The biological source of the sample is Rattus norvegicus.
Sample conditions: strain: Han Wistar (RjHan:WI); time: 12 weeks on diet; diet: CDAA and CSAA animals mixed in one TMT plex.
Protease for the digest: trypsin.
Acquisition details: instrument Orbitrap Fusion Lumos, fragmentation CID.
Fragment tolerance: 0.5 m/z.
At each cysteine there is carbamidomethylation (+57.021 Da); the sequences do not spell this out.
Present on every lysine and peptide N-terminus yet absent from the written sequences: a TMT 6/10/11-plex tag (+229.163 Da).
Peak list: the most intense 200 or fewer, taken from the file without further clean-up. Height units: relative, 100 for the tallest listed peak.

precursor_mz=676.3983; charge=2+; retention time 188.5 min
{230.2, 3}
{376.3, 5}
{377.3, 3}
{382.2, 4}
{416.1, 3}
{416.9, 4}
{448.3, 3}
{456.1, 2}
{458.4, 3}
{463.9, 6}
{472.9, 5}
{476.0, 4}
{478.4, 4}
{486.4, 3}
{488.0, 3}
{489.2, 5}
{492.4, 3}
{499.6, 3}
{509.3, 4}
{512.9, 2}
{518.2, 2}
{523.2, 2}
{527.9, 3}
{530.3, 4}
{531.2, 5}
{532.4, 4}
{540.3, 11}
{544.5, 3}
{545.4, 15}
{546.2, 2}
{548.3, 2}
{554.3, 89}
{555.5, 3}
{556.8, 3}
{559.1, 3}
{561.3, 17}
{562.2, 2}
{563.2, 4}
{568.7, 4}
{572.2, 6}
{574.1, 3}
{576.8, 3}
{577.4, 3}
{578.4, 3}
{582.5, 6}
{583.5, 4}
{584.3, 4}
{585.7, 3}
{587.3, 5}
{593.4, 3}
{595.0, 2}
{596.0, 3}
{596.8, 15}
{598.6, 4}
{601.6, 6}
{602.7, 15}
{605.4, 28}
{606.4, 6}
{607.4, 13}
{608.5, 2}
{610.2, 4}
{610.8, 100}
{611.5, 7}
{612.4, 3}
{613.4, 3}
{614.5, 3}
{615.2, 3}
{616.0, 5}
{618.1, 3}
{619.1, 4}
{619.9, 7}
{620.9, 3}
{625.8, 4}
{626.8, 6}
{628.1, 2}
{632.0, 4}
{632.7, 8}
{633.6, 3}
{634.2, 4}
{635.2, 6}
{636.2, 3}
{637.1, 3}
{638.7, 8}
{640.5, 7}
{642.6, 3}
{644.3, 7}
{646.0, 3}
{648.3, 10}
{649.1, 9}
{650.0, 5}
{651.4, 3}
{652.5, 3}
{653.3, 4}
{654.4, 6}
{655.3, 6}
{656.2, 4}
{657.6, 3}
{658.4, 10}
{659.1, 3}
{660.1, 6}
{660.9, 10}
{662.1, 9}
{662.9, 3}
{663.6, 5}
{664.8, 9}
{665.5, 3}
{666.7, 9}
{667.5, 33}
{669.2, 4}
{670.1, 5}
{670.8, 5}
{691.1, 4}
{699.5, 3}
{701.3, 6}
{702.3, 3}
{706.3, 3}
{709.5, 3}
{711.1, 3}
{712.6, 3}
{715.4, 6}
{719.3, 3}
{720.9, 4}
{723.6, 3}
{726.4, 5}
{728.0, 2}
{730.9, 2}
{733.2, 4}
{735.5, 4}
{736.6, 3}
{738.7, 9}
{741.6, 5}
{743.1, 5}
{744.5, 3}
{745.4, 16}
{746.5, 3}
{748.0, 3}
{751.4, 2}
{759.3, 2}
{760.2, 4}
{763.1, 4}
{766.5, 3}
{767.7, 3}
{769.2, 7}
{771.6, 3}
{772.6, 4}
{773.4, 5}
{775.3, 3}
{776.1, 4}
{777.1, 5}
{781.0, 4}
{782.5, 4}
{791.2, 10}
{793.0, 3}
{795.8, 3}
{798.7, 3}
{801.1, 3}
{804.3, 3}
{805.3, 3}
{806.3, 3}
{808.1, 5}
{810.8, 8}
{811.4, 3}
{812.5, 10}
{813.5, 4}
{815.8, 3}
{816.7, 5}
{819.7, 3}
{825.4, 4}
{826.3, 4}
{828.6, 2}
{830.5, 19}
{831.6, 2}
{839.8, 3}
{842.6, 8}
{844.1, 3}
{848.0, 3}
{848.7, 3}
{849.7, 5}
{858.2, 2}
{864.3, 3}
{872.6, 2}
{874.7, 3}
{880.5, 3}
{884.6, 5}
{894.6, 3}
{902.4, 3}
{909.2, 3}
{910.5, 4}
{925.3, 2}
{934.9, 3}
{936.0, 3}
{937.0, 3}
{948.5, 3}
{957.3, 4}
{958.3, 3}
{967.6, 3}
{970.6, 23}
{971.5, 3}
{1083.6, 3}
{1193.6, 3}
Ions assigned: 382.2 y3; 448.3 b2; 554.3 b8 2+; 561.3 b3; 562.2 b3 isotope; 607.4 y5; 608.5 y5 isotope; 610.8 b9 2+; 658.4 b4; 667.5 parent-H2O 2+; 745.4 b5; 746.5 b5 isotope; 791.2 y7; 842.6 b6; 970.6 b7; 971.5 b7 isotope
Peptide: FALPSPQHIL (95%)
Chemical formula: C62[13C]4H103N14[15N]O15
Theoretical neutral mass: 1350.7863 Da
Bonds covered: 8 of 9
Protein: NADH-cytochrome b5 reductase 3 (Cyb5r3, P20070)
Observed mass: 1350.782 Da
Cleavage: one end was not made by the enzyme